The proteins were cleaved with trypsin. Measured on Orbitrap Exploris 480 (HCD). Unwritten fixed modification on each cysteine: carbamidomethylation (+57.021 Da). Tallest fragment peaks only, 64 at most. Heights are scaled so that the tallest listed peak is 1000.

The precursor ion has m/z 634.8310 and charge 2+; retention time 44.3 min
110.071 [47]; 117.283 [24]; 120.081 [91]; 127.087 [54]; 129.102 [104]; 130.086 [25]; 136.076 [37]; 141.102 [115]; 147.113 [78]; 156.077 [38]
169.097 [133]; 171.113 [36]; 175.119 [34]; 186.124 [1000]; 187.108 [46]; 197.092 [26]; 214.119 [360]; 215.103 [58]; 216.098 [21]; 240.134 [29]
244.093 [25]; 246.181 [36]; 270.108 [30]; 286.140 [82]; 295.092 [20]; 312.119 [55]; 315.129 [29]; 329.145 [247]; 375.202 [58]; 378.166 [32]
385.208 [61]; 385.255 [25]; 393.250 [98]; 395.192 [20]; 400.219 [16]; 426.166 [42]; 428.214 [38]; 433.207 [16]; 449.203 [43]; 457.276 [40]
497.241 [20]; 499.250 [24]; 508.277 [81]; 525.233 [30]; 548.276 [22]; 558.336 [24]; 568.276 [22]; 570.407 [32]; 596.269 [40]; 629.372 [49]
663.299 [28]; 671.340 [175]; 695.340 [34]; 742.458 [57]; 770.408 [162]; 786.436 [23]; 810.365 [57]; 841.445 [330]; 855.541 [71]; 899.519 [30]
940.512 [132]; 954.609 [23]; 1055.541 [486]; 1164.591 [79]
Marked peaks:
147.11  y1
246.18  y2
393.25  y3
508.28  y4
671.34  y5
770.41  y6
841.45  y7
940.51  y8
1055.54  y9
214.12  b2
329.15  b3
428.21  b4
499.25  b5
129.10  y1-H2O
130.09  y1-NH3
197.09  b2-NH3
312.12  b3-NH3
186.12  a2
400.22  a4
171.11  internal-VA
187.11  internal-VD-CO
215.10  internal-VD
286.14  internal-DVA
378.17  internal-VYN[Deamidated]
385.21  internal-VDVA
426.17  internal-YN[Deamidated]F
449.20  internal-AVYN[Deamidated]
525.23  internal-VYN[Deamidated]F
120.08  imm F
136.08  imm Y
Top hit: NVDVAVYN[Deamidated]FVK
Estimated probability: 99%
Lower-ranked matches: -
Modifications: deamidation on N8
Error: +2.0 ppm
Share of listed intensity explained: 75%
Measured neutral mass: 1267.647 Da